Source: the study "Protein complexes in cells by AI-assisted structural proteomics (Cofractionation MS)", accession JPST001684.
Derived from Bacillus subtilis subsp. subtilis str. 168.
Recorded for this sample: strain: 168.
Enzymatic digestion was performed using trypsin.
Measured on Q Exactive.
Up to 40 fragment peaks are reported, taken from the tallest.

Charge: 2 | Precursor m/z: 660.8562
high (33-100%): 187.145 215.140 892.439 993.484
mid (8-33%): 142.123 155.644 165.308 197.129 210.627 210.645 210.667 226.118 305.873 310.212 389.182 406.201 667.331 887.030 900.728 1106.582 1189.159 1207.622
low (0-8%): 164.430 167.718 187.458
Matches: {"ITITPQYVEEK": "confident, 99%"}
Modified residues: none | Chemical formula: C60H97N13O20 | Theoretical neutral mass: 1319.6973 Da | Cleavages seen: 5 of 10 | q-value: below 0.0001 | Source protein: ATP-dependent protease ATPase subunit ClpY (clpY, P39778) | Location: 442-452 | Observed mass: 1319.698 Da | Order not shown by the fragments: P5-Q6, Y7-K11
Matched peaks:
y5: 667.331
y7 +PQ: 892.439
y8 +T: 993.484
y9 +I: 1106.582
y10 +T: 1207.622
b2 +IT: 215.140
b2-H2O: 197.129
b3-H2O: 310.212
a2: 187.145
PQ internal: 226.118
PQY internal: 389.182